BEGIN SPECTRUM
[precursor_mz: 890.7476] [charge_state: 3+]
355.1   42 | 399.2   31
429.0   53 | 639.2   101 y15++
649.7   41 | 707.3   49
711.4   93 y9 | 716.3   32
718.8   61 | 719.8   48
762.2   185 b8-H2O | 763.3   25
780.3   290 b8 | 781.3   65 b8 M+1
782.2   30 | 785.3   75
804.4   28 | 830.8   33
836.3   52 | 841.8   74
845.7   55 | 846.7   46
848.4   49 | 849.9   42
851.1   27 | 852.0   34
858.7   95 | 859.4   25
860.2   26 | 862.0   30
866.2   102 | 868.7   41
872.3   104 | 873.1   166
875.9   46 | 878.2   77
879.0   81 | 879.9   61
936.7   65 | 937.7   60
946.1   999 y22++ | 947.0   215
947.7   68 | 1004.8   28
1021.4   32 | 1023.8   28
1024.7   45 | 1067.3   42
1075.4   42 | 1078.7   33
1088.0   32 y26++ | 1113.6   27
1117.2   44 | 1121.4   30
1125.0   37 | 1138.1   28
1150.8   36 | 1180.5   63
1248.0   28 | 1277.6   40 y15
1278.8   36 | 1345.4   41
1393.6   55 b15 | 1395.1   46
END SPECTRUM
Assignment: M[Oxidation]YQGGAGVPPGAYGAPEDGPAPGAGGAGPK
Confidence: fairly high, 90%
Lower-ranked matches: none found
Modifications: oxidation on M1 | Theoretical neutral mass: 2669.2180 Da | Explained intensity: 39% | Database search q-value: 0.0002 | Species: Ceratopteris richardii | Neutral mass: 2669.221 Da

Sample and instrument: This one is from Ceratopteris richardii. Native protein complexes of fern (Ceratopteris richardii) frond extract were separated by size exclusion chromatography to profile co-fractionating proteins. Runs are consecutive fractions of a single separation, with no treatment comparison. Recorded for this sample: run type: fraction series; material: frond extract; extract: native extract, size exclusion chromatography. Digestion was done with trypsin. The experiment used Orbitrap Fusion as its mass spectrometer. MS2 resolution: low (0.5 m/z tolerance).